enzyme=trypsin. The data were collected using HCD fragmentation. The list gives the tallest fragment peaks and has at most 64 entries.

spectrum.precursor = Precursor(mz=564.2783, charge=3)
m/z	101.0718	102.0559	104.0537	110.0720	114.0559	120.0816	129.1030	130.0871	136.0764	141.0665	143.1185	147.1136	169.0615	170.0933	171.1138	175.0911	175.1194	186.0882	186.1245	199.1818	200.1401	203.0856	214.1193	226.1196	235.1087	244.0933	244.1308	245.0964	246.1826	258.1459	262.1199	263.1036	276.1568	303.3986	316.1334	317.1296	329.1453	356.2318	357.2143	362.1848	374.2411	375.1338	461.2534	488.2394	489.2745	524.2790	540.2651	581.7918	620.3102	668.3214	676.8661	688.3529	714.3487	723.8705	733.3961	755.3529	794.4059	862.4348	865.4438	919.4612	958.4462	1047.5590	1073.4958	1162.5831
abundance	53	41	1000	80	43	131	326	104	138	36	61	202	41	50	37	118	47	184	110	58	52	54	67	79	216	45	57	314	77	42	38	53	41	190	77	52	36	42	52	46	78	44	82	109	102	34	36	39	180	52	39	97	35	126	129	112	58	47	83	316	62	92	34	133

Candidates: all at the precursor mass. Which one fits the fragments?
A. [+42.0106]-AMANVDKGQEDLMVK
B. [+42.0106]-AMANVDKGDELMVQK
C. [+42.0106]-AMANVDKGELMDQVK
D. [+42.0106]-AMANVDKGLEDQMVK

C, that is, [+42.0106]-AMANVDKGELMDQVK.

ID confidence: near certain
Annotation: y1 +K 147.11, y2 +V 246.18, y3 +Q 374.24, y4 +D 489.27, y5 +M 620.31, y6 +L 733.40, y7 +E 862.43, y8 +G 919.46, y9 +K 1047.56, y9(2+) 524.28, y10 +D 1162.58, y10(2+) 581.79, y12(2+) +NV 688.35, y13(2+) +A 723.87, b1 +[+42.0106]-A 114.06, b2 +M 245.10, b3 +A 316.13, b9 958.45, y1-H2O 129.10, y1-NH3 130.09, y3-H2O 356.23, y3-NH3 357.21, b7-NH3 755.35, internal-MA-CO 175.09, internal-AN 186.09, internal-KG 186.12, internal-MA 203.09, internal-NV 214.12, internal-DQ 244.09, internal-DK 244.13, internal-MAN 317.13, internal-NVD 329.15, internal-MDQ 375.13, Q immonium 101.07, E immonium 102.06, M immonium 104.05